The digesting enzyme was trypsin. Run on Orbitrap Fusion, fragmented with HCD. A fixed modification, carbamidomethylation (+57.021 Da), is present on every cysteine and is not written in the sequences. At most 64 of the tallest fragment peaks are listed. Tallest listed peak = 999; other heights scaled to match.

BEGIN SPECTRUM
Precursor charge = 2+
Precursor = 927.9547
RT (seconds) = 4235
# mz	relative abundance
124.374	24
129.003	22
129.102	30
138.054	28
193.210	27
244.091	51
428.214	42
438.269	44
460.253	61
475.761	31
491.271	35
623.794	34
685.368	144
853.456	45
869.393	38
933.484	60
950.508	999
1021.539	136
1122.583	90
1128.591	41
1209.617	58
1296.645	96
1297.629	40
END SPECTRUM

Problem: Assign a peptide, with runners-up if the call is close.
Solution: ALQDMSSTAPPAPQPSTR
Confidence: 0.99

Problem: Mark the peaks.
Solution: 460.25 [y4]; 685.37 [y6]; 853.46 [y8]; 950.51 [y9]; 475.76 [y9²⁺]; 1021.54 [y10]; 1122.58 [y11]; 1209.62 [y12]; 1296.65 [y13]; 428.21 [b4]; 933.48 [y9-NH3]; 244.09 [int(QD)]

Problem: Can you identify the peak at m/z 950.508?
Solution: m/z 950.508, ion y9, the last 9 residues (PPAPQPSTR), charge 1+.

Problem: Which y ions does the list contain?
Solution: y4, y6, y8, y9, y10, y11, y12 and y13.

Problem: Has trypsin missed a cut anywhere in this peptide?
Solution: Missed cleavages: none.